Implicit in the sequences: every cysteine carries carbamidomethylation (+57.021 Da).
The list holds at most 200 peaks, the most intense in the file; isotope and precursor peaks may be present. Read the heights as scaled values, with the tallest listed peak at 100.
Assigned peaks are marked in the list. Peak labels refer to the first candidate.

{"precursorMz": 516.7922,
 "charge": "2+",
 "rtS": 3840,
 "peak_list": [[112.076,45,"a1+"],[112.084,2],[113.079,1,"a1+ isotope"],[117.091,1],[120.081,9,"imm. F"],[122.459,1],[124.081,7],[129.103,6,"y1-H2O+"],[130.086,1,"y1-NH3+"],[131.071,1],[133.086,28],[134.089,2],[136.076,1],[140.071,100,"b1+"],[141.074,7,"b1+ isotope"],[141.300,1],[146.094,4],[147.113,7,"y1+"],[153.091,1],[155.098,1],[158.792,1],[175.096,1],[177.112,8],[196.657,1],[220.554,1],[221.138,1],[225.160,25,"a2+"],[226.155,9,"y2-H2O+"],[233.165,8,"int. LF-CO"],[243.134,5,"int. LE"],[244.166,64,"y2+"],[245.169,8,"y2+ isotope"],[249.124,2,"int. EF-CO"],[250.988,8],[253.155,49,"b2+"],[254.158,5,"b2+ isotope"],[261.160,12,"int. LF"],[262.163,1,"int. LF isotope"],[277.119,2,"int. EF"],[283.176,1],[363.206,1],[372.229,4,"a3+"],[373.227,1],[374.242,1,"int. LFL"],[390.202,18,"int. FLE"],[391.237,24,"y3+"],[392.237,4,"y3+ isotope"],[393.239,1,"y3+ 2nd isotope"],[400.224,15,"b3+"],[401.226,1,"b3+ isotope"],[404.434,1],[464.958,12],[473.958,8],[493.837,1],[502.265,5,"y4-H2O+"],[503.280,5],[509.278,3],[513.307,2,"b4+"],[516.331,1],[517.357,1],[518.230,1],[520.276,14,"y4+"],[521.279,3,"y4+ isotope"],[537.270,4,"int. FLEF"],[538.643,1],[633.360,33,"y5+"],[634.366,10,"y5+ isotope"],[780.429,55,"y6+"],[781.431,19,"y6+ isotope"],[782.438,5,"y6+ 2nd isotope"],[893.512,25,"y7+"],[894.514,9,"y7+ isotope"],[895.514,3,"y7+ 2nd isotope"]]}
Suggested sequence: (+42.01)-PLFLEFPK
Posterior probability: 0.99
Other possibilities: none found
Precursor mass error: +0.7 ppm; Explained intensity: 86%; Cleavages seen: 7 of 7; Protein match: Lysosomal alpha-glucosidase (GAA, P10253); Position in protein: 726-733; Measured neutral mass: 1031.570 Da; Order not shown by the fragments: none

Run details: Sample: Homo sapiens. Digestion of the proteins employed trypsin. Fragmentation mode: HCD.